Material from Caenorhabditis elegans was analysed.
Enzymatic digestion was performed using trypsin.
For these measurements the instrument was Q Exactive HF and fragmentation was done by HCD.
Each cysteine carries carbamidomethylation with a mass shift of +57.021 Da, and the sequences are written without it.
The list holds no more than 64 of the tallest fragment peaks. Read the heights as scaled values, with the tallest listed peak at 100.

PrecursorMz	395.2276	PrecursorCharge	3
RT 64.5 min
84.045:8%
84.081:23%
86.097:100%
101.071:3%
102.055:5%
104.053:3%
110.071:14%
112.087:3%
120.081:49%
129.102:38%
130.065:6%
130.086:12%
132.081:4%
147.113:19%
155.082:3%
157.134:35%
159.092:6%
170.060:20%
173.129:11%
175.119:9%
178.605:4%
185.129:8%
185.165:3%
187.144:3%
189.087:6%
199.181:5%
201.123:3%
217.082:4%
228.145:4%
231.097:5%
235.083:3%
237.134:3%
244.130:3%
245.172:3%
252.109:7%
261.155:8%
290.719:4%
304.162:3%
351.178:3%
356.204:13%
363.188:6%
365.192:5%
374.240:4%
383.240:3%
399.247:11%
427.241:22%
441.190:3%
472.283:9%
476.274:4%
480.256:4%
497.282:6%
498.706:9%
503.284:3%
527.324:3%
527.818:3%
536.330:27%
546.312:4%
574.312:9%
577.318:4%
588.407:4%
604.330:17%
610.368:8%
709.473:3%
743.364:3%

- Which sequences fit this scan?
  RAQAFLNHVK
Confidence: 99%
Runners-up: none found

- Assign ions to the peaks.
  immonium Q-17 84.045
immonium K-17 84.081
immonium L/I 86.097
immonium Q 101.071
immonium H 110.071
immonium R-17 112.087
immonium F 120.081
y1-18 129.102
y1-17 130.086
y1 147.113
b3^2+ 178.605
b2 228.145
internal-HV 237.134
internal-NH 252.109
internal-NHV 351.178
b3 356.204
internal-LNH 365.192
y3 383.240
a4 399.247
b4 427.241
y4-17 480.256
y4 497.282
a5 546.312
b5 574.312
y5 610.368
Likely also present: LKRPLTLSEK, charge 3, m/z 395.58; its peaks: y3 363.188, y4 476.274, y5 577.318, b6 709.473